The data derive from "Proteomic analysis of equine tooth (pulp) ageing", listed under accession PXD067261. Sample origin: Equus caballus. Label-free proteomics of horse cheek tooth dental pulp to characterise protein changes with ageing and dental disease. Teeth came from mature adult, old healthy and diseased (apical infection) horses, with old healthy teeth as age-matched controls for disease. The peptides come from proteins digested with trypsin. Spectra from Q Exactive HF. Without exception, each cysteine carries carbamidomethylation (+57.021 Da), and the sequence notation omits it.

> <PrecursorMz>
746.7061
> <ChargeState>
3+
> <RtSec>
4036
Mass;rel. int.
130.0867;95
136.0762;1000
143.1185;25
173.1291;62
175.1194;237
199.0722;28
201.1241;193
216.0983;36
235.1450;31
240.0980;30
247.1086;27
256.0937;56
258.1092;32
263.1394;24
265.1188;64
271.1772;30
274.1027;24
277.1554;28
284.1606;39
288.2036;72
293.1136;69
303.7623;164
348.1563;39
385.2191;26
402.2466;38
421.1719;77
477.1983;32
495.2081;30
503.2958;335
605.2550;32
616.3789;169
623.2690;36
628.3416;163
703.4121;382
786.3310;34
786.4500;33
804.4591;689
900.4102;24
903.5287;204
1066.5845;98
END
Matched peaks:
  175.12 y1 +R
  288.20 y2 +L
  402.25 y3 +N
  503.30 y4 +T
  616.38 y5 +I
  703.41 y6 +S
  804.46 y7 +T
  903.53 y8 +V
  1066.58 y9 +Y
  495.21 b4
  623.27 b5 +Q
  786.33 b6 +Y
  271.18 y2-NH3
  385.22 y3-NH3
  786.45 y7-H2O
  348.16 b3-H2O
  477.20 b4-H2O
  605.26 b5-H2O
  173.13 int VT-CO
  201.12 int VT
  216.10 int TN
  235.15 int YV-CO
  240.10 int EQ-H2O
  247.11 int TY-H2O
  256.09 int GSE-H2O
  258.11 int EQ
  263.14 int YV
  265.12 int TY
  274.10 int GSE
  277.16 int YL
  293.11 int YE
  421.17 int YEQ
  136.08 Y immonium
Best match: TTYEQYLGSEYVTSITNLR (95%)
Mods: none | Molecular formula: C99H152N24O35 | Calculated monoisotopic mass: 2237.0852 Da | Precursor error: +5.0 ppm | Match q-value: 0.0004 | Taxon: Equus caballus | Observed mass: 2237.096 Da | Order taken from the database: T1-E4, L7-E10